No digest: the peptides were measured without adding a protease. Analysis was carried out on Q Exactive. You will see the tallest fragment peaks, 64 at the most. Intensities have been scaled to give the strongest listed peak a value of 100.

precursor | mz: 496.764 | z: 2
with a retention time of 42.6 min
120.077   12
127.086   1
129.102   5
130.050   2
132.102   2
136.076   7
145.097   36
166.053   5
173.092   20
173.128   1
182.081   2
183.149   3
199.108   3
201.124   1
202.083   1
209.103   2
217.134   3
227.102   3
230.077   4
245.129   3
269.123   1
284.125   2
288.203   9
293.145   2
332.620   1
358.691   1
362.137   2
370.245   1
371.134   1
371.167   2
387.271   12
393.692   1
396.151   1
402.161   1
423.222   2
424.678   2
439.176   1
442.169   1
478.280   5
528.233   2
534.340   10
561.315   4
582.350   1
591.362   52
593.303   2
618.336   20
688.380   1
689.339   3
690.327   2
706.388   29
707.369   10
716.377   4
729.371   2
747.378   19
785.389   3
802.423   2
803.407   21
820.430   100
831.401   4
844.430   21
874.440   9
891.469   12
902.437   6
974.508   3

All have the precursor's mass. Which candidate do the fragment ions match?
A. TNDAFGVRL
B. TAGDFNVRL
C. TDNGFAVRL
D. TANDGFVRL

D
The counts of b and y ions that match are 6 for A, 6 for B, 4 for C and 10 for D.

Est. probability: 99%
Fragment matches: 132.102 -> y1+ | 288.203 -> y2+ | 387.271 -> y3+ | 534.340 -> y4+ | 591.362 -> y5+ | 706.388 -> y6+ | 820.430 -> y7+ | 891.469 -> y8+ | 173.092 -> b2+ | 402.161 -> b4+ | 370.245 -> y3-NH3+ | 688.380 -> y6-H2O+ | 802.423 -> y7-H2O+ | 803.407 -> y7-NH3+ | 874.440 -> y8-NH3+ | 269.123 -> b3-H2O+ | 145.097 -> a2+ | 202.083 -> internal ND-CO | 230.077 -> internal ND